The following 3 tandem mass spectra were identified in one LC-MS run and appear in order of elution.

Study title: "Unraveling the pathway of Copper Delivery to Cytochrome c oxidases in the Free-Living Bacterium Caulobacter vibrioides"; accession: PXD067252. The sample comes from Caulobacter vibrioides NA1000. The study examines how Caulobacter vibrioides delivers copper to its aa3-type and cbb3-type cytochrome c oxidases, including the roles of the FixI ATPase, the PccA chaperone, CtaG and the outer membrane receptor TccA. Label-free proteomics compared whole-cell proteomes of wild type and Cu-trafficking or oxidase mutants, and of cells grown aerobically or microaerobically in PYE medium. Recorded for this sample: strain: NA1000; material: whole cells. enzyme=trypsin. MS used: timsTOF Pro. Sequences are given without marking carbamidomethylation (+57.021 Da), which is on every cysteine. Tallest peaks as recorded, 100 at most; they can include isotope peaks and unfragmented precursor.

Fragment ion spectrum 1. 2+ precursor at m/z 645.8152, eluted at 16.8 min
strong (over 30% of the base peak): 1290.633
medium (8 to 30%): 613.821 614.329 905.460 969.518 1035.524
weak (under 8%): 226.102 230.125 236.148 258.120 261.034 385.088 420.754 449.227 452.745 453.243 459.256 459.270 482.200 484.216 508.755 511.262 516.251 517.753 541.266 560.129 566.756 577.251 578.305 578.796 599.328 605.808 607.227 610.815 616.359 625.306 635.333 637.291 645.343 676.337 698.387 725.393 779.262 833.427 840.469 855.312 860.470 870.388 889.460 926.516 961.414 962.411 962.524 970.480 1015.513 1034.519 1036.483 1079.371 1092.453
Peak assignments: 230.125 a_2 | 258.120 b_2 | 452.745 y_8(2+) | 459.256 y_4 | 508.755 y_9-17(2+) | 613.821 precursor-64(2+) | 614.329 precursor-64(2+) 13C | 637.291 precursor-17(2+) | 833.427 y_7 | 840.469 y_8-64 | 969.518 y_9-64 | 1015.513 y_9-18 | 1290.633 precursor
Candidate sequences: {"AWEAAM[+15.9949]RPNTK": "high, 90%"}
Intensity explained: 46% | Bond coverage: 4 of 10 | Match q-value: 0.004 | Observed mass: 1289.616 Da

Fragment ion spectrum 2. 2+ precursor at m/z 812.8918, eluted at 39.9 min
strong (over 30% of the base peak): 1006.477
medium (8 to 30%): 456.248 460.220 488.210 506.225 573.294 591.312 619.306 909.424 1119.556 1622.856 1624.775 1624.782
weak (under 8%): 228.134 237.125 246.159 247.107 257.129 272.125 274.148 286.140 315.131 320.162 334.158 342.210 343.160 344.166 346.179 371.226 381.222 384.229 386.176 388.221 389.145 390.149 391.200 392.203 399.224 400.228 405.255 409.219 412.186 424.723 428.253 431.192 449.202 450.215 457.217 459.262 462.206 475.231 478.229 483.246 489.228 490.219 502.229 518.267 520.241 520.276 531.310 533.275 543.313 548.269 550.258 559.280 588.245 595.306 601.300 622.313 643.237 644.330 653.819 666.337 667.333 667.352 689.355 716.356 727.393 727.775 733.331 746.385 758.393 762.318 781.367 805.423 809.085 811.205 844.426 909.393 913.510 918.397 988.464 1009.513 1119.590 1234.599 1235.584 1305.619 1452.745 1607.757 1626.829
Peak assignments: 228.134 int(GVA) | 246.159 y_2 | 286.140 int(VAD) | 315.131 int(GADA) | 320.162 b_3 | 343.160 int(GVAD) | 344.166 int(GVAD) 13C | 391.200 b_4 | 399.224 int(VADL) | 409.219 y_3 | 412.186 int(PGADA) | 478.229 a_5 | 488.210 b_5-18 | 506.225 b_5 | 591.312 a_6 | 595.306 y_4 | 601.300 b_6-18 | 619.306 b_6 | 666.337 y_5 | 716.356 b_7 | 781.367 y_6 | 844.426 b_9 | 909.424 y_8 | 988.464 y_9-18 | 1006.477 y_9 | 1119.556 y_10 | 1234.599 y_11 | 1305.619 y_12 | 1624.782 precursor
Candidate sequences: {"YGVADLPGADAWYAR": "very high, 99%"}
Intensity explained: 60% | Bond coverage: 10 of 14 | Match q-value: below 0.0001 | Observed mass: 1623.769 Da

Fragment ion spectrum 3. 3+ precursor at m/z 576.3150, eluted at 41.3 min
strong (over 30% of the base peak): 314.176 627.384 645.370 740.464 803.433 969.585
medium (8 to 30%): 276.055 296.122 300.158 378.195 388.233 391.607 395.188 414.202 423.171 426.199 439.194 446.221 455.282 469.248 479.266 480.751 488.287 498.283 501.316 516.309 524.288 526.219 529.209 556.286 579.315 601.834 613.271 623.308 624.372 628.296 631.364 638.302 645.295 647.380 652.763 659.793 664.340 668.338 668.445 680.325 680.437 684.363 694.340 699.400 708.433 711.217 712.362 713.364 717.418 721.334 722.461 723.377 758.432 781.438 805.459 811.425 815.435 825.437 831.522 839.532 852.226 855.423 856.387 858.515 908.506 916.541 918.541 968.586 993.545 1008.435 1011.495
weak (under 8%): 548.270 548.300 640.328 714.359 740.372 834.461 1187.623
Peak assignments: 388.233 y_4 | 501.316 y_5 | 645.370 y_7 | 694.340 b_7-18 | 803.433 y_9 | 811.425 b_8
Candidate sequences: {"VALDPDTVLSAGSLAAAR": "high, 90%"}
Intensity explained: 17% | Bond coverage: 5 of 17 | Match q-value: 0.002 | Observed mass: 1725.923 Da